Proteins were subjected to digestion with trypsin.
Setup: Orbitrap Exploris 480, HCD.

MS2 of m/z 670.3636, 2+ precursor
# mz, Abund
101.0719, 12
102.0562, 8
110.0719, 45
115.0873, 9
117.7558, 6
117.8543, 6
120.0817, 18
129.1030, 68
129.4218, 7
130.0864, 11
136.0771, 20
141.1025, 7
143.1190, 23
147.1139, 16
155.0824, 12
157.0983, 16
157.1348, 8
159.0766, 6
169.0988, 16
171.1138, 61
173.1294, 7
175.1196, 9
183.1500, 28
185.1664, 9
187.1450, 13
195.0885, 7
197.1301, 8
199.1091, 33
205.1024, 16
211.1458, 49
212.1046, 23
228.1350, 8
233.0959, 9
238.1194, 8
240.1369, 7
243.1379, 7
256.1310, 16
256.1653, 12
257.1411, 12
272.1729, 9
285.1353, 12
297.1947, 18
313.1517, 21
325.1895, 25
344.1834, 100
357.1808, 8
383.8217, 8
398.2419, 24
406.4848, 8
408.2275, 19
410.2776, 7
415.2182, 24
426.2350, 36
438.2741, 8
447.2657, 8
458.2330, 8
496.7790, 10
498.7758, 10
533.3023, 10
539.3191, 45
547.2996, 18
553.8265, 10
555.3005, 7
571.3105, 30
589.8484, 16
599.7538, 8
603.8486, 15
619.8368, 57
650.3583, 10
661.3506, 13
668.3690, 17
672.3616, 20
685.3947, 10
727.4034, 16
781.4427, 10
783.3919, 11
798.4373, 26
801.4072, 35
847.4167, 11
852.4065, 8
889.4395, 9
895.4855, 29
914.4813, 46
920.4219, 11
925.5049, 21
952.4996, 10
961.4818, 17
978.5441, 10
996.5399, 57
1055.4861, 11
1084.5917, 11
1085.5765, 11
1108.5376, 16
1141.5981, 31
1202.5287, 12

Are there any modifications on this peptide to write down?
Negative.

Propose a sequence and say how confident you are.
TPGGIIEKEAPLD
Estimated confidence: 0.99

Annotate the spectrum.
102.0562 → immonium E
141.1025 → internal-AP-CO
155.0824 → internal-PG
169.0988 → internal-AP
171.1138 → a2
183.1500 → internal-PL-CO
199.1091 → b2
211.1458 → internal-PL
212.1046 → internal-PGG
228.1350 → a3
238.1194 → b3-H2O
256.1310 → b3
313.1517 → b4
325.1895 → internal-PGGI
344.1834 → y3
398.2419 → a5
408.2275 → b5-H2O
415.2182 → y4
426.2350 → b5
438.2741 → internal-PGGII
498.7758 → b10++
539.3191 → b6
547.2996 → b11++
571.3105 → y11++
603.8486 → b12++
619.8368 → y12++
650.3583 → b7-H2O
661.3506 → p-H2O++
668.3690 → b7
672.3616 → y6
783.3919 → y7-H2O
801.4072 → y7
914.4813 → y8
925.5049 → b9
978.5441 → b10-H2O
996.5399 → b10
1084.5917 → y10
1141.5981 → y11